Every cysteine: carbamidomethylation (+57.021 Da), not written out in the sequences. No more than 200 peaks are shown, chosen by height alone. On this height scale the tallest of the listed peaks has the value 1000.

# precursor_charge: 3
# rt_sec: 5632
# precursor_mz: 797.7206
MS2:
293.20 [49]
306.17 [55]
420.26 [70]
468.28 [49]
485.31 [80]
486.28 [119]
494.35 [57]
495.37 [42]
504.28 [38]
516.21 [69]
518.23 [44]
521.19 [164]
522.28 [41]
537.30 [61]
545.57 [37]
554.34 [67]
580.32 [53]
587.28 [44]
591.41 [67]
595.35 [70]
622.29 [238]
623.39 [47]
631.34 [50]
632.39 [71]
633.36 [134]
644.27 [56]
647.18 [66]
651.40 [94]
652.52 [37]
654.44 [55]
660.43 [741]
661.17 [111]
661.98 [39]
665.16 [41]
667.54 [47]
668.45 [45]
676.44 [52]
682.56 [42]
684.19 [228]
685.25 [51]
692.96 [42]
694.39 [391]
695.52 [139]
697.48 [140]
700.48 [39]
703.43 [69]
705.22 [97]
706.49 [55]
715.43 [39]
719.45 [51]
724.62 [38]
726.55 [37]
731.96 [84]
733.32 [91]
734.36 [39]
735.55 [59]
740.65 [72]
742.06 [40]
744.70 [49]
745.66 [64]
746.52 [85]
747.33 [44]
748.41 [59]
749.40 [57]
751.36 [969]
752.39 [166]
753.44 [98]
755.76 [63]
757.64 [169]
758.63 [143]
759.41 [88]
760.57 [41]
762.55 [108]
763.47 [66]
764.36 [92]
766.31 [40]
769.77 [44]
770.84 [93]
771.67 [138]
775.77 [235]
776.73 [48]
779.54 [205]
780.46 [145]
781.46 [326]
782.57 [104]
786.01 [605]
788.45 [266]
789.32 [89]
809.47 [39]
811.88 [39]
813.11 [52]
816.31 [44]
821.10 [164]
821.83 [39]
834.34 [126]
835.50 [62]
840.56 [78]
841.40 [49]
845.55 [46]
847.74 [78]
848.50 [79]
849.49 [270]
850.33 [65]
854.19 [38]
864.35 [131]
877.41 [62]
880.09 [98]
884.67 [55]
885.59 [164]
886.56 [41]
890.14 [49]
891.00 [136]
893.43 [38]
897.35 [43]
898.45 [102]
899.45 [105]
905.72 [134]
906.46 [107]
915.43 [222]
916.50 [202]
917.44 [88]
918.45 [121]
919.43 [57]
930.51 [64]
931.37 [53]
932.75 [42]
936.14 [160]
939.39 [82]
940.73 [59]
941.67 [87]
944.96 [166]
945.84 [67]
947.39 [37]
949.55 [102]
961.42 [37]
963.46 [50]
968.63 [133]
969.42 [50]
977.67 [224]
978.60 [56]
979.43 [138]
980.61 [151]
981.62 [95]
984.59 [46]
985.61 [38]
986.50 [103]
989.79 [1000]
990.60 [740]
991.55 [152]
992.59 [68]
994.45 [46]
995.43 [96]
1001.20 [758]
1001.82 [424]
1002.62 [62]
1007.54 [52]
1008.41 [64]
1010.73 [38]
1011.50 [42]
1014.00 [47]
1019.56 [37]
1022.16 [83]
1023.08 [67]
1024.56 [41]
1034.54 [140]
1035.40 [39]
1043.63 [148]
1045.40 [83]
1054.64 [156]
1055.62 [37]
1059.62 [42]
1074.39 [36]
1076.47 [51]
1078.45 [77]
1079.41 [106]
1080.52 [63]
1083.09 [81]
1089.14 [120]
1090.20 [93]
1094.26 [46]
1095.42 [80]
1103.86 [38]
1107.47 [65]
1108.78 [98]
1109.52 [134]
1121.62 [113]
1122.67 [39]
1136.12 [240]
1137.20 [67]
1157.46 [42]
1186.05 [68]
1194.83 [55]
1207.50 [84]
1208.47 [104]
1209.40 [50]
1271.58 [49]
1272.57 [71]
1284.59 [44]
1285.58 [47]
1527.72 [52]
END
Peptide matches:
* VPPSITVSPEGGYQDIETTNMR	99%
Mods: none
Chemical formula: C102H163N27O37S
Monoisotopic mass: 2390.1424 Da
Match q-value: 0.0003
Measured neutral mass: 2390.140 Da
Explained peaks: {"306.17": "y2", "420.26": "y3", "521.19": "y4", "622.29": "y5", "751.36": "y6", "864.35": "y7", "979.43": "y8", "1107.47": "y9", "757.64": "y13^2", "849.49": "y15^2", "949.55": "y17^2", "494.35": "b5", "595.35": "b6", "694.39": "b7", "781.46": "b8", "1007.54": "b10", "1121.62": "b12", "1284.59": "b13", "1527.72": "b15", "764.36": "b15^2", "821.10": "b16^2", "885.59": "b17^2", "936.14": "b18^2", "986.50": "b19^2", "1043.63": "b20^2", "1109.52": "b21^2", "733.32": "y6-H2O", "961.42": "y8-H2O", "676.44": "b7-H2O", "1034.54": "b20-H2O^2", "522.28": "y4 isotope", "623.39": "y5 isotope", "695.52": "b7 isotope", "752.39": "y6 isotope", "782.57": "b8 isotope", "1122.67": "b12 isotope"}

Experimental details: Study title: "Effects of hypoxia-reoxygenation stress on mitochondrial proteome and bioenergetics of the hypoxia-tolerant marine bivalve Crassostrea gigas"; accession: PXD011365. The biological source of the sample is Magallana gigas. The enzyme used for digestion was trypsin. Fragmentation technique: CID. Fragment m/z values are accurate only to about 0.5.